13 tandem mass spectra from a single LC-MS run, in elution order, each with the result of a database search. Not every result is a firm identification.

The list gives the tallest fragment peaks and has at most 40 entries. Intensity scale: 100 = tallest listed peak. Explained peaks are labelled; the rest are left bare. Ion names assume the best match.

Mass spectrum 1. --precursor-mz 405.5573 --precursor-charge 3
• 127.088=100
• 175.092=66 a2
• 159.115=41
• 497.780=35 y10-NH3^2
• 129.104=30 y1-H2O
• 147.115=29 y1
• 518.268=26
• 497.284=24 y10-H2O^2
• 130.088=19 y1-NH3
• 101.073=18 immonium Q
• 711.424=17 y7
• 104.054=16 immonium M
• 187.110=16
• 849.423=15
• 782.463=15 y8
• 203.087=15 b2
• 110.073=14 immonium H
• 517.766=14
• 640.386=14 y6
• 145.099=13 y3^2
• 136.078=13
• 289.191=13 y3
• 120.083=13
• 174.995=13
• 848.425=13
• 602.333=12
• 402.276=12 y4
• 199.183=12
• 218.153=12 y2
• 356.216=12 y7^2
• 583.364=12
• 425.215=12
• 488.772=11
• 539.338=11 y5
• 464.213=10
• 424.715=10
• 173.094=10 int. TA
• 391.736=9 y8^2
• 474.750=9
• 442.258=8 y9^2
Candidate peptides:
1. AMQTAATHLAAK via the M+1 peak	0.99
Modifications: none
Intensity explained: 54%
Cleavages seen: 10 of 11
Protein: 2-oxoisovalerate dehydrogenase subunit alpha (KII88_07220, A0AB35G166)
Measured neutral mass: 1213.650 Da (M+1 peak)

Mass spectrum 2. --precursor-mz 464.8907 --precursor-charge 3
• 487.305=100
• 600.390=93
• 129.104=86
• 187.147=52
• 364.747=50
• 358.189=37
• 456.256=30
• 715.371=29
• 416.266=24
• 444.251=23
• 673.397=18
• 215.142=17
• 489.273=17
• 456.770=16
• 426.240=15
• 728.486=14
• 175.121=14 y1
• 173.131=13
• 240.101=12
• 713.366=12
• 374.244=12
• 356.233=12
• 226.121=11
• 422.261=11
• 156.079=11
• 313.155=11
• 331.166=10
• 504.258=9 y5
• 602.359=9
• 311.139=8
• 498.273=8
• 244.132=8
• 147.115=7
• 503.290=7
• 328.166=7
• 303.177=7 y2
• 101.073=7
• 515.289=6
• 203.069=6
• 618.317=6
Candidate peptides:
1. DRELDQMSGGQR via the M+1 peak	0.40
2. another sequence or form	0.60
Measured neutral mass: 1391.650 Da (M+1 peak)

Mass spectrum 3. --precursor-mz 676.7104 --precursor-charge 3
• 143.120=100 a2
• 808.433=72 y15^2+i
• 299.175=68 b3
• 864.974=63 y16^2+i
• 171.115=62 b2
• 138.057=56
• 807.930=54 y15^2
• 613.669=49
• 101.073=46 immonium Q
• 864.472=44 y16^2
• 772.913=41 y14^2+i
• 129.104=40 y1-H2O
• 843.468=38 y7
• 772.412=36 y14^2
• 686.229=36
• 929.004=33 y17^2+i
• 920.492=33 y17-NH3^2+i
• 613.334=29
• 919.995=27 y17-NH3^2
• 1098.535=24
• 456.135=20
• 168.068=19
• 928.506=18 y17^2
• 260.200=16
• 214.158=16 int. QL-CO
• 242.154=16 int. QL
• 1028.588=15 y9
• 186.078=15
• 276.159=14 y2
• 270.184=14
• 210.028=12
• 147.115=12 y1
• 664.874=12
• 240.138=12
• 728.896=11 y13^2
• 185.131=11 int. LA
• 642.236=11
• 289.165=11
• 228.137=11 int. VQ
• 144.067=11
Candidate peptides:
1. AVQLASEDLAGKPDNIKEK via the M+2 peak	0.99
Modifications: none
Intensity explained: 72%
Cleavages seen: 9 of 18
Measured neutral mass: 2027.109 Da (M+2 peak)

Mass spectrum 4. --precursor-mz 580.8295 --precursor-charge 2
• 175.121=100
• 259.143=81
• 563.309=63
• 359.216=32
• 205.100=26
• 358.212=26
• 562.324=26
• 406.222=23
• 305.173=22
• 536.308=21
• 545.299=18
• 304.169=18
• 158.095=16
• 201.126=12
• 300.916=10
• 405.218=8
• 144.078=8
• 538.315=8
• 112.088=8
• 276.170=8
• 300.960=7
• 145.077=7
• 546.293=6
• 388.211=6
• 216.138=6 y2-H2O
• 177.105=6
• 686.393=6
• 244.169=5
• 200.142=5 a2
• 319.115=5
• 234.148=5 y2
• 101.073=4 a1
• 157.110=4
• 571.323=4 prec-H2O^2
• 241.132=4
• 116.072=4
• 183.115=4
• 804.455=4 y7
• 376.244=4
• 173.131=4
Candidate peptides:
1. QVQTLNELSK via the M+1 peak	0.30
2. another sequence or form	0.70
Measured neutral mass: 1159.644 Da (M+1 peak)

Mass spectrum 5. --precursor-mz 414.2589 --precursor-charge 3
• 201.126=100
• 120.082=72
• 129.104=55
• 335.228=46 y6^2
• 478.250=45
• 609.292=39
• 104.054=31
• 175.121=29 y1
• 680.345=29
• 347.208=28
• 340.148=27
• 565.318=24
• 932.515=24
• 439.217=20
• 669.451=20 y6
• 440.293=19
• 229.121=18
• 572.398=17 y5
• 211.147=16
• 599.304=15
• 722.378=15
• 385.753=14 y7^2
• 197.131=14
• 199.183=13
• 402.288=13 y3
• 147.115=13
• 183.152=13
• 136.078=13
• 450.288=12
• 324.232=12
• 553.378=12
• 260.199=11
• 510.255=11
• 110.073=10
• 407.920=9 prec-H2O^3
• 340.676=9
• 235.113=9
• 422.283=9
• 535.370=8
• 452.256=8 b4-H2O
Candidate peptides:
1. QLIDTPGIVKR via the M+1 peak	0.99
Modifications: none
Intensity explained: 17%
Cleavages seen: 5 of 10
Measured neutral mass: 1239.755 Da (M+1 peak)

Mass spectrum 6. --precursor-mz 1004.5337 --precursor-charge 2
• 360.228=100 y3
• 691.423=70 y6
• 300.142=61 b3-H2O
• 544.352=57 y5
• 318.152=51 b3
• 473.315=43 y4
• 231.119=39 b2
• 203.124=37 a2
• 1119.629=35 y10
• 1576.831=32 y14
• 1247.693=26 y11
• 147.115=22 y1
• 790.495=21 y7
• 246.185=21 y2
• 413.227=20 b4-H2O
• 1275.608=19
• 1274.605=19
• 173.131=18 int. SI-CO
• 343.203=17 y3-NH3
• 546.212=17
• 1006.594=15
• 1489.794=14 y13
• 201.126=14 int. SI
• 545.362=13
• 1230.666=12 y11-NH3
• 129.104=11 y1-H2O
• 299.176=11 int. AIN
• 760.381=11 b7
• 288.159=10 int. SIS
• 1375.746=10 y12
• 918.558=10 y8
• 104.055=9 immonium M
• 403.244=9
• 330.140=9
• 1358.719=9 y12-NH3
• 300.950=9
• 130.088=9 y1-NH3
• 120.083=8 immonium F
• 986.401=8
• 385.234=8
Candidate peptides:
1. MVSISNQQNSQVFAINVK via the M+1 peak	0.99
Modifications: none
Intensity explained: 86%
Cleavages seen: 15 of 17
Measured neutral mass: 2007.053 Da (M+1 peak)

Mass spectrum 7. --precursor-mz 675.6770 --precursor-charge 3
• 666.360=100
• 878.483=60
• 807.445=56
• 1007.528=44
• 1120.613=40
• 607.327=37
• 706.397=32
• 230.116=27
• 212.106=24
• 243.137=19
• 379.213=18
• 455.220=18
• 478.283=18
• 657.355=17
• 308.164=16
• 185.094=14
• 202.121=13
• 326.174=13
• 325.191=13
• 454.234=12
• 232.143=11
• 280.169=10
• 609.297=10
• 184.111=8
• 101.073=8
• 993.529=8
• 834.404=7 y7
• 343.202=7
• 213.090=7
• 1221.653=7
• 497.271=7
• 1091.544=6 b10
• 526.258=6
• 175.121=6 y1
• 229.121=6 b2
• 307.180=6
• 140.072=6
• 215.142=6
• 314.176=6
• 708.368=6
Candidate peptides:
1. DLLTHPDDLAVSEITNDR via the M+1 peak	0.35
2. another sequence or form	0.65
Measured neutral mass: 2024.009 Da (M+1 peak)

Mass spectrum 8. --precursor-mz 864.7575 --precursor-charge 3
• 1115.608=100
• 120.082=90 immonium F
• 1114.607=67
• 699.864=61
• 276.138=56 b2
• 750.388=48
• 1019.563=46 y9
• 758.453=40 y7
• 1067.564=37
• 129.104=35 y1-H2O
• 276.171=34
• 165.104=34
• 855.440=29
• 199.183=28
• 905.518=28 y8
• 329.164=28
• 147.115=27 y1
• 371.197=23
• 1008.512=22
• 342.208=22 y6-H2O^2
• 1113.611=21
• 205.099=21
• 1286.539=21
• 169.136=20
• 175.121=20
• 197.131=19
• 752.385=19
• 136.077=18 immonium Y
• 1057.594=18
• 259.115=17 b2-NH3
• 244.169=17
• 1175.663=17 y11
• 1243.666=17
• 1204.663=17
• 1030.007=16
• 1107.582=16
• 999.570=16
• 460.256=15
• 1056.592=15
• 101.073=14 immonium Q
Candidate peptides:
1. FQEEMKYN(+0.98)GESAGVNFGNIDLVK via the M+2 peak	0.85
2. FQEEMKYNGESAGVNFGNIDLVK via the M+3 peak	0.05
Modifications: deamidation on N8
Intensity explained: 34%
Cleavages seen: 6 of 22
Measured neutral mass: 2591.251 Da (M+2 peak)

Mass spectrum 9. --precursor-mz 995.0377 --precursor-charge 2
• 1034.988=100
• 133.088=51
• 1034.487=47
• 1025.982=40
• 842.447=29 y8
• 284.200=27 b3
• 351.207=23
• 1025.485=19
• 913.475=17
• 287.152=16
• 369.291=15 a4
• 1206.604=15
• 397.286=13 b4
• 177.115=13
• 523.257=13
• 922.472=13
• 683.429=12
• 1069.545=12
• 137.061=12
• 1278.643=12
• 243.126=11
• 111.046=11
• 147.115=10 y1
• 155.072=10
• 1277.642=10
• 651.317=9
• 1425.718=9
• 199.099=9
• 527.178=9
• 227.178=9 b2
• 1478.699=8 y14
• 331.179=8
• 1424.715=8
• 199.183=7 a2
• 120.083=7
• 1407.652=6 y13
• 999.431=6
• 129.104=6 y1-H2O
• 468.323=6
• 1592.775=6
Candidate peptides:
1. ILGILADDTYAPAQNVDAK via the M+1 peak	0.90
Modifications: none
Intensity explained: 20%
Cleavages seen: 7 of 18
Protein: ABC transporter ATP-binding protein (KIJ07_01255, A0ABS7V247)
Measured neutral mass: 1988.061 Da (M+1 peak)

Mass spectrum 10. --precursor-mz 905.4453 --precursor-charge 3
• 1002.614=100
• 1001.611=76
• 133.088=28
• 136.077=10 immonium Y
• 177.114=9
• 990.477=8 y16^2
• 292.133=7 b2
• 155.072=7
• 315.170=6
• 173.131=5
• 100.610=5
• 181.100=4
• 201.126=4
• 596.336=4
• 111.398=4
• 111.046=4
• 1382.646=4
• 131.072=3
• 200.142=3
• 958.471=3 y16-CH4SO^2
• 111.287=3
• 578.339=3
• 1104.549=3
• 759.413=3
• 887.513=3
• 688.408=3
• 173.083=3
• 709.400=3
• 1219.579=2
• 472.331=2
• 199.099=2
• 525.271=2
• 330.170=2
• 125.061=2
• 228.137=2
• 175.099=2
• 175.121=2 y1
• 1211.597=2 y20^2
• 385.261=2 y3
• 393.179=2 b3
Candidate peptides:
1. YQTLDLPM(+15.99)NEVFDWSEDKTPLR via the M+1 peak	0.45
2. YQTLDLPMNEVFDW(+15.99)SEDKTPLR via the M+1 peak	0.10
3. another sequence or form	0.45
Measured neutral mass: 2713.314 Da (M+1 peak)

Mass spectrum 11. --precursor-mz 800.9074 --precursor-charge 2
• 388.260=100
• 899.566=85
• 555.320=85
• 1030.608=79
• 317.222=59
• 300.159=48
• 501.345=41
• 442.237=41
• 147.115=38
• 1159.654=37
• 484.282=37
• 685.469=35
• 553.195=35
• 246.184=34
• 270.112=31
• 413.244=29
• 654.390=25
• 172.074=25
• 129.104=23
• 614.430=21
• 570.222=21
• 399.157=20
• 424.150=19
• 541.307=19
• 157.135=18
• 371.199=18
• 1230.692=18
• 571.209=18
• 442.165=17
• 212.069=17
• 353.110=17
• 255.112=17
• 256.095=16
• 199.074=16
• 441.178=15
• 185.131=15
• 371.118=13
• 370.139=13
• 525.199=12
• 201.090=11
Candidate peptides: unassigned
Measured neutral mass: 1599.800 Da

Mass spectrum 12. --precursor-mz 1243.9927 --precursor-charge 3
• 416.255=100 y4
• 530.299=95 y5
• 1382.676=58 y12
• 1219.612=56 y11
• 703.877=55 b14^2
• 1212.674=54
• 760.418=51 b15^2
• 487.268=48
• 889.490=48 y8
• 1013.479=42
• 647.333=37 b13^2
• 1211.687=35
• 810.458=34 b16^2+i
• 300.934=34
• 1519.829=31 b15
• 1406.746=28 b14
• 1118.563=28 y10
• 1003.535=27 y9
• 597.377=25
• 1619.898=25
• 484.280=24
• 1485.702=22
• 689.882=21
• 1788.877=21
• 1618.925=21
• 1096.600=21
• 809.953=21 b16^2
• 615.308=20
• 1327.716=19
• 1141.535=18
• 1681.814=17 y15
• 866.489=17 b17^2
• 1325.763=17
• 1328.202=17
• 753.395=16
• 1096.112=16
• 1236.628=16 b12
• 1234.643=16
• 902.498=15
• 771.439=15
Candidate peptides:
1. LAAIVTHETNADGLIVLSDIDALYTDNPYVNPTAK via the M+2 peak	0.90
Modifications: none
Intensity explained: 56%
Cleavages seen: 14 of 34
Measured neutral mass: 3728.956 Da (M+2 peak)

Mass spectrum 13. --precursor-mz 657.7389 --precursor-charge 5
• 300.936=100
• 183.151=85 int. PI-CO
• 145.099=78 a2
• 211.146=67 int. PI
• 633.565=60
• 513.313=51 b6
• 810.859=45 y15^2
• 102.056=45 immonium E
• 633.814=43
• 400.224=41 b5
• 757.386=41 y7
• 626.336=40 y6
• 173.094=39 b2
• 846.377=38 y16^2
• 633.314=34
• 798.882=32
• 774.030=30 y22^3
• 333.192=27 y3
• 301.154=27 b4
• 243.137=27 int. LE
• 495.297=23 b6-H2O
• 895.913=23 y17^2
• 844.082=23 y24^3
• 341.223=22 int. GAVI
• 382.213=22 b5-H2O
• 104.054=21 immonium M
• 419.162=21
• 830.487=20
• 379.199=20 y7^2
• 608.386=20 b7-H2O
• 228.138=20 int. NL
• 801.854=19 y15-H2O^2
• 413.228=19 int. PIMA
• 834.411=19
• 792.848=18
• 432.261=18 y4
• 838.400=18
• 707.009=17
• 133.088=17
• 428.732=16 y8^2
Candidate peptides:
1. TAGAVILEPIMAVDIVAPEDNLGDVMGHVSAR with an aluminium ion in place of three protons (+23.958 Da); the site is not settled	0.40
2. another sequence or form	0.60
Measured neutral mass: 3283.658 Da

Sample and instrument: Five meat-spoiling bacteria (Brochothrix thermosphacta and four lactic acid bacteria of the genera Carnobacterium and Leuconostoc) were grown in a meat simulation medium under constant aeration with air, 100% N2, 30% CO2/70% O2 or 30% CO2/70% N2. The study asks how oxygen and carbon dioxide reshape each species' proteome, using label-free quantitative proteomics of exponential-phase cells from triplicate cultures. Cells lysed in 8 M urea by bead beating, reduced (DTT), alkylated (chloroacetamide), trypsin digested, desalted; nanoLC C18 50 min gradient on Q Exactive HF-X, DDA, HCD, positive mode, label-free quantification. Experimental condition: material: bacterial cells; medium: meat simulation medium; time: exponential growth phase. Digest: trypsin. Precursors were fragmented using HCD; instrument: Q Exactive HF-X.